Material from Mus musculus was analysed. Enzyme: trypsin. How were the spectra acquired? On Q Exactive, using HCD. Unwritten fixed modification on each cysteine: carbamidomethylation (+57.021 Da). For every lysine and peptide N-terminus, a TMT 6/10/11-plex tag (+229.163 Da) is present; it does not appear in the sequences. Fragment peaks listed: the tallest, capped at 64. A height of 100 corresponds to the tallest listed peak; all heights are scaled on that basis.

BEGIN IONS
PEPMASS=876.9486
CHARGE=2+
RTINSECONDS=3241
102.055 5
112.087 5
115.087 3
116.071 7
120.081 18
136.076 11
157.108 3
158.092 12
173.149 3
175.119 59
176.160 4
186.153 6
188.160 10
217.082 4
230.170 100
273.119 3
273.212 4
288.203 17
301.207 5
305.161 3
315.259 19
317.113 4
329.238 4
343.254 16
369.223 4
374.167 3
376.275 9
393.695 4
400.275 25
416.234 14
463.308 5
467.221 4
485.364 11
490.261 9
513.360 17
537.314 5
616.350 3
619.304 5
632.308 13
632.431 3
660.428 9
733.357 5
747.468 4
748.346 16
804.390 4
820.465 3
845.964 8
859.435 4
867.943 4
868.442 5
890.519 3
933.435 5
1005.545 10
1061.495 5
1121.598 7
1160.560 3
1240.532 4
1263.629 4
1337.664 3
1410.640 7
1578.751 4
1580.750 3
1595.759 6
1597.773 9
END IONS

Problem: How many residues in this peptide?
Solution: A total of 14 residues.

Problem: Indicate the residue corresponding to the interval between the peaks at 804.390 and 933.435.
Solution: The gap comes to 129.045. The residue that fits is glutamate (E), residue mass 129.043.

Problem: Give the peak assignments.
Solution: y1 +R = 175.119; y7 = 820.465; y10 +TAE = 1121.598; y12 +TD = 1337.664; b1 +A = 301.207; b2 +D = 416.234; b4 +TD = 632.308; b5 +T = 733.357; b6 +A = 804.390; b7 +E = 933.435; b8 +Q = 1061.495; b9 +V = 1160.560; y1-H2O = 157.108; y1-NH3 = 158.092; y2-NH3 = 305.161; a1 = 273.212; prec-H2O^2+ = 867.943; prec-NH3^2+ = 868.442; Imm-E = 102.055; Imm-R-NH3 = 112.087; Imm-F = 120.081; whole tag = 230.170

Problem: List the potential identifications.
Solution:
  ADTDTAEQVIASFR (confidence 99%)

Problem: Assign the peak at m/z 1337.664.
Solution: The signal at m/z 1337.664 corresponds to y12, namely the last 12 residues (TDTAEQVIASFR), charge 1+.